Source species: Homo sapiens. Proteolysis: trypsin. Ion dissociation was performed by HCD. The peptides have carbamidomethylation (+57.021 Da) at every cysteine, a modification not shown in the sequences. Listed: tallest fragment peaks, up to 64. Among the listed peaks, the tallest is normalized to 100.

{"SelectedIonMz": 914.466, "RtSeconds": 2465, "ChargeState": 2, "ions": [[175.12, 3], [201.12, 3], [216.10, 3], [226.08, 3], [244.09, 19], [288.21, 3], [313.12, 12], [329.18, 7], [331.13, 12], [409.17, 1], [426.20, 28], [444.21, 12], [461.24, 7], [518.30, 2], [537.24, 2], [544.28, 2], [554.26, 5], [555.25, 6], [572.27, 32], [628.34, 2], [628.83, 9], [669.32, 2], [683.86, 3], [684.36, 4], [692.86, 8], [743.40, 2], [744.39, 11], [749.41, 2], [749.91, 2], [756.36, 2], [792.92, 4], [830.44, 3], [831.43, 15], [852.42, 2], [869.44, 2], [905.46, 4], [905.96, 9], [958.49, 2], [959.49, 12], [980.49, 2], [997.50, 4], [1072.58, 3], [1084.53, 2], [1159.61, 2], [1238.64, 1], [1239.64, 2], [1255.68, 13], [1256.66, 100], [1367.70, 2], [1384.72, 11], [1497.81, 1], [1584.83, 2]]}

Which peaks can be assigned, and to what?
m/z 175.12: y1
m/z 201.12: SL internal
m/z 216.10: a2
m/z 226.08: b2-H2O
m/z 244.09: b2
m/z 288.21: y2
m/z 313.12: b3-H2O
m/z 329.18: SLQ internal
m/z 331.13: b3
m/z 426.20: b4-H2O
m/z 444.21: b4
m/z 518.30: y4
m/z 544.28: a5
m/z 554.26: b5-H2O
m/z 555.25: b5-NH3
m/z 572.27: b5
m/z 628.83: y11++
m/z 669.32: b6
m/z 683.86: y12-H2O++
m/z 684.36: y12-H2O++ isotope
m/z 692.86: y12++
m/z 744.39: y6
m/z 749.41: y13++
m/z 749.91: y13++ isotope
m/z 756.36: b7
m/z 792.92: y14++
m/z 831.43: y7
m/z 852.42: b8-NH3
m/z 869.44: b8
m/z 905.46: precursor-H2O++
m/z 905.96: precursor-NH3++
m/z 959.49: y8
m/z 997.50: b9
m/z 1072.58: y9
m/z 1084.53: b10
m/z 1159.61: y10
m/z 1238.64: y11-H2O
m/z 1239.64: y11-NH3
m/z 1256.66: y11
m/z 1367.70: y12-NH3
m/z 1384.72: y12
m/z 1497.81: y13
m/z 1584.83: y14

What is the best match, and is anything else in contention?
NESLQPSLQSPQ[+0.9840]TELR
ID confidence: 99%
Next best: none